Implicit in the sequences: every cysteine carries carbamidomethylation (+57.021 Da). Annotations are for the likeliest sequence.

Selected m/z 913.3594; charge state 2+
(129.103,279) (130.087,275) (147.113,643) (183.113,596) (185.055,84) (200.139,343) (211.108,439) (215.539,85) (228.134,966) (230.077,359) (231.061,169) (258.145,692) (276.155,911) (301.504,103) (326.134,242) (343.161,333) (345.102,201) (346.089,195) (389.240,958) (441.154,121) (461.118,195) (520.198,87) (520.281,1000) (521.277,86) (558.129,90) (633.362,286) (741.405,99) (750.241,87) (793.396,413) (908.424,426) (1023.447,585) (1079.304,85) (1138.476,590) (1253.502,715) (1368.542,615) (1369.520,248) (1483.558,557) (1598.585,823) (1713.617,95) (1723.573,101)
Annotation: y(1)-H2O = 129.103, y(1)-NH3 = 130.087, y(1) = 147.113, a(2) = 200.139, b(2)-NH3 = 211.108, b(2) = 228.134, int(ND) = 230.077, int(DD) = 231.061, y(2)-H2O = 258.145, y(2) = 276.155, b(3)-NH3 = 326.134, b(3) = 343.161, int(NDD) = 345.102, int(DDD) = 346.089, y(3) = 389.240, int(DDDD) = 461.118, y(4) = 520.281, y(5) = 633.362, y(6) = 793.396, y(7) = 908.424, y(8) = 1023.447, y(9) = 1138.476, y(10) = 1253.502, y(11) = 1368.542, y(12) = 1483.558, y(13) = 1598.585
Ranking:
* LNDDDDDDDCLMIEK (firm)
Formula: C71H112N18O34S2; Mass error: +0.7 ppm; Bond coverage: 13 of 14; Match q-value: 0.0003; Residues the ladder does not order: L1-N2

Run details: Sample conditions: organism: Gallus gallus; fraction: high-pH fraction 7. The peptides result from digestion with trypsin. MS/MS on Q Exactive, fragmentation by HCD.